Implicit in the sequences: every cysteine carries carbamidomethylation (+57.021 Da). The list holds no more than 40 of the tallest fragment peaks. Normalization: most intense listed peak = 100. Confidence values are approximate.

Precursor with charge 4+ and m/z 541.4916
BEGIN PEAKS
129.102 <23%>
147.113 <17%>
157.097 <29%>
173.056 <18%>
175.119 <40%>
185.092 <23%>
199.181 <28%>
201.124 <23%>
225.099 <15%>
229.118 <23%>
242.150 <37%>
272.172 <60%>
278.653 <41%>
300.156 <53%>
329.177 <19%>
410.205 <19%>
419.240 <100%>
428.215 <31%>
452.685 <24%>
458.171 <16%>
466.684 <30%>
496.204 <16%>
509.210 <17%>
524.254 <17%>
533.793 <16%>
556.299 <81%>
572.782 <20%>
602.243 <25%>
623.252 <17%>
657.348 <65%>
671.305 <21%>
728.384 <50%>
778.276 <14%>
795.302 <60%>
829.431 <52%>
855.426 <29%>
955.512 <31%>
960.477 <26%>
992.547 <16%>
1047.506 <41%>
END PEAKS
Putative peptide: [Carbamyl]-ENHGQADHSPSMTATHFPR (almost certain)
Precursor neutral mass: 2161.937 Da
Stretches of unproven order: N2-D7
Ion assignments: 157.097 = int(SP-CO) | 173.056 = b1 | 175.119 = y1 | 185.092 = int(SP) | 225.099 = int(HS) | 272.172 = y2 | 278.653 = y4(2+) | 329.177 = y5(2+) | 419.240 = y3 | 458.171 = b8-NH3(2+) | 466.684 = b8(2+) | 524.254 = y9(2+) | 556.299 = y4 | 572.782 = y10(2+) | 602.243 = b11(2+) | 657.348 = y5 | 728.384 = y6 | 778.276 = b7-NH3 | 795.302 = b7 | 829.431 = y7 | 960.477 = y8 | 1047.506 = y9

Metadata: Species: Homo sapiens. Recorded for this sample: clinical group: histologically normal; time: adult; material: CD4+ T cells; extract: basic reversed-phase peptide fractionation; method: basic reversed-phase fractionation, LTQ Orbitrap Elite; fraction: 17. Protein cleavage by trypsin. Fragmentation by HCD.